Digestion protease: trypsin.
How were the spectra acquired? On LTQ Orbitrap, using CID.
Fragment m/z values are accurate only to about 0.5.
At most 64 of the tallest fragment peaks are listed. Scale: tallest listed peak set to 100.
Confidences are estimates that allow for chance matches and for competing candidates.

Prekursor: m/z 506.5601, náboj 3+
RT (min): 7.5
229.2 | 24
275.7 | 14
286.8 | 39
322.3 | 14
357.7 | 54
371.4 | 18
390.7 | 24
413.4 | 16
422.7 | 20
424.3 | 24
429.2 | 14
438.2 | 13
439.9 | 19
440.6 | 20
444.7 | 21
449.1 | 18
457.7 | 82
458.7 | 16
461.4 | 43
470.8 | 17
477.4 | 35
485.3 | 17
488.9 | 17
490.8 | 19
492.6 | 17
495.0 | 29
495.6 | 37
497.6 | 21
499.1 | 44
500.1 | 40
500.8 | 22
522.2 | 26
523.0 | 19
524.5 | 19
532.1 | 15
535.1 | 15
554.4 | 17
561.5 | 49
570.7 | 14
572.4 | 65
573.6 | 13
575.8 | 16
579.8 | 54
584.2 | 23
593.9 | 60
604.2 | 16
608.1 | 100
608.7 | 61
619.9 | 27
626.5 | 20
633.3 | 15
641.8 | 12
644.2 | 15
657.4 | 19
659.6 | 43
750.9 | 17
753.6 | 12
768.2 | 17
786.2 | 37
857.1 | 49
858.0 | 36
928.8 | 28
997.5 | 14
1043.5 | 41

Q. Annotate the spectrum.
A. 457.7 [y9^2+] | 572.4 [y5] | 357.7 [y7^2+] | 579.8 [y11^2+] | 659.6 [y12^2+] | 1043.5 [y10] | 286.8 [y5^2+] | 522.2 [y10^2+ or b10-H2O^2+] | 500.8 [parent-H2O^3+] | 422.7 [y8^2+] | 554.4 [y5-H2O] | 604.2 [b5] | 322.3 [y6^2+] | 438.2 [b8^2+]

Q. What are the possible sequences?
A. QAC(+57.02)DEAEAADGKPR, probability 99%

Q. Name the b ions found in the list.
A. b5 and b8.

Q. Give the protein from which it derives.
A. Methionine synthase (Amuc_1961, B2UNQ8), residues 145 to 158.